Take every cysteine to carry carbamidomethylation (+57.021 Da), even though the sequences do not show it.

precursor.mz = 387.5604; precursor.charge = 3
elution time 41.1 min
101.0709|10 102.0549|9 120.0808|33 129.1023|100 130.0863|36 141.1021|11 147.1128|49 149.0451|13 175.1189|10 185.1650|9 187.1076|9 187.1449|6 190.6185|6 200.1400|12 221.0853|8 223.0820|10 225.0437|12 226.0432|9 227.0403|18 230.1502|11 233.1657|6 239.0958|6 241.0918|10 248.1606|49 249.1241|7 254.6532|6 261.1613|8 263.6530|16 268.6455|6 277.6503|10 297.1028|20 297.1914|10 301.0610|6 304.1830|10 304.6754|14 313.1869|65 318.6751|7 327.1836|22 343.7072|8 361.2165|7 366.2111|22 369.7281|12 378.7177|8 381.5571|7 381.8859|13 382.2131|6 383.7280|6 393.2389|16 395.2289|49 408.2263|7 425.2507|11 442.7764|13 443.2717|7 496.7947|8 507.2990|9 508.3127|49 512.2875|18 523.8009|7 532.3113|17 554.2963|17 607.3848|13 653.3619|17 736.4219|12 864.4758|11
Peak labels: 147.1128 -> y1 +K, 248.1606 -> y2 +T, 395.2289 -> y3 +F, 508.3127 -> y4 +I, 607.3848 -> y5 +V, 736.4219 -> y6 +E, 864.4758 -> y7 +Q, 496.7947 -> y8^2 +K, 532.3113 -> y9^2 +A, 297.1914 -> b3 +PAK, 425.2507 -> b4 +Q, 554.2963 -> b5 +E, 277.6503 -> b5^2, 653.3619 -> b6 +V, 327.1836 -> b6^2, 383.7280 -> b7^2 +I, 129.1023 -> y1-H2O, 130.0863 -> y1-NH3, 230.1502 -> y2-H2O, 523.8009 -> y9-NH3^2, 408.2263 -> b4-NH3, 268.6455 -> b5-H2O^2, 318.6751 -> b6-NH3^2, 141.1021 -> a2, 381.5571 -> precursor-H2O^3, 381.8859 -> precursor-NH3^3, 200.1400 -> internal AK, 233.1657 -> internal IF-CO, 249.1241 -> internal FT, 261.1613 -> internal IF, 101.0709 -> immonium Q, 102.0549 -> immonium E, 120.0808 -> immonium F
ID: PAKQEVIFTK
Match confidence: 99%
Calculated mass: 1159.6601 Da
Share of listed intensity explained: 62%
Bond coverage: 9 of 9
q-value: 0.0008
Observed mass: 1159.659 Da
Peptide ends: one end was not made by the enzyme

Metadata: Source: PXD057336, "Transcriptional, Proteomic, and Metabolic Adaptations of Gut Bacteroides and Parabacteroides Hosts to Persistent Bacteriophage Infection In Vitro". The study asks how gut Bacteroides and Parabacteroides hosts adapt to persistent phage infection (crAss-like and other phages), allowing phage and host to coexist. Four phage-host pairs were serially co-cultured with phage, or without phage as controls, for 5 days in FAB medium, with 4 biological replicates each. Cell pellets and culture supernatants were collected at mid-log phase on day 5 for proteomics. Proteolysis was carried out with trypsin. The measurements used Orbitrap Exploris 480 as the mass spectrometer and HCD for fragmentation.